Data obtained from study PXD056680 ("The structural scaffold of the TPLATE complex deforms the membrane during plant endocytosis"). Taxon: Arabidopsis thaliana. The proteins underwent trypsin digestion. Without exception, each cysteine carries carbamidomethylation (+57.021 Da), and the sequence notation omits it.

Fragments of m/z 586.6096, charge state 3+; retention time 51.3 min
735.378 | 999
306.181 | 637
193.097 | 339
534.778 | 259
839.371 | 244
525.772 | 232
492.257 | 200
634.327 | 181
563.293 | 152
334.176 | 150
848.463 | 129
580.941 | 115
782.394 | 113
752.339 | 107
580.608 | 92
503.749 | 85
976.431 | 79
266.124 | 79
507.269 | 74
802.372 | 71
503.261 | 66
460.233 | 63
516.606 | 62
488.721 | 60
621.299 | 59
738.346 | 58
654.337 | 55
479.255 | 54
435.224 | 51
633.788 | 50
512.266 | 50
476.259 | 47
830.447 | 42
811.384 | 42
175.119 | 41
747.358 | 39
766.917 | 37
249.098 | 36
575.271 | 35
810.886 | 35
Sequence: HQQLFQHSMEPGYR
P(correct): 0.99
Modified residues: none; Elemental formula: C77H112N24O22S; Theoretical neutral mass: 1756.8104 Da; Error: -1.9 ppm
Explained peaks: y7 839.371; y4 492.257; precursor-NH3+++ 580.941; b6 782.394; y6 752.339; precursor-H2O+++ 580.608; b8++ 503.749; y8 976.431; b2 266.124; b4 507.269; y13-NH3++ 802.372; b7++ 460.233; y8++ 488.721; y5 621.299; y12-NH3++ 738.346; b5 654.337; b10++ 633.788; y13++ isotope 811.384; y1 175.119; b2-NH3 249.098; y13++ 810.886